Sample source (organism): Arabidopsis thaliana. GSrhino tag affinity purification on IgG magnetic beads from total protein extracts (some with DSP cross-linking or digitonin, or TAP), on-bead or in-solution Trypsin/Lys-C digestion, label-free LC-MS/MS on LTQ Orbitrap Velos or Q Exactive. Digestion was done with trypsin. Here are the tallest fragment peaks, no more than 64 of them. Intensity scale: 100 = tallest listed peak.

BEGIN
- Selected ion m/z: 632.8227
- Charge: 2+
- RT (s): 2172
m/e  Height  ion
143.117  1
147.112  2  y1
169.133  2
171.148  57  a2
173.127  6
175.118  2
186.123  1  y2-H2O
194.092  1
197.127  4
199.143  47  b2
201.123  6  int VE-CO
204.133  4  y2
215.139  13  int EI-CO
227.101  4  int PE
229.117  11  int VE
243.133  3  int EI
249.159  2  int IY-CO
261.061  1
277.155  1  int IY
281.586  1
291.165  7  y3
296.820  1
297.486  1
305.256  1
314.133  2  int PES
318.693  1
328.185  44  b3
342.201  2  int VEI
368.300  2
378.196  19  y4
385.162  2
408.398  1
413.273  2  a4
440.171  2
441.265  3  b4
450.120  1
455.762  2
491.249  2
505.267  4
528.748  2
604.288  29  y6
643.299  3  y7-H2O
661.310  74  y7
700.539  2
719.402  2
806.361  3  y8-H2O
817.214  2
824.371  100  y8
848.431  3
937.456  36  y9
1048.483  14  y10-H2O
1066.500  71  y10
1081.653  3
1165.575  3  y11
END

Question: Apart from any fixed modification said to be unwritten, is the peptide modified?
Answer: No, there is none to report.

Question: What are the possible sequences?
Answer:
#1 VVEIYGPESSGK: high

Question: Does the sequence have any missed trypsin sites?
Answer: None were missed.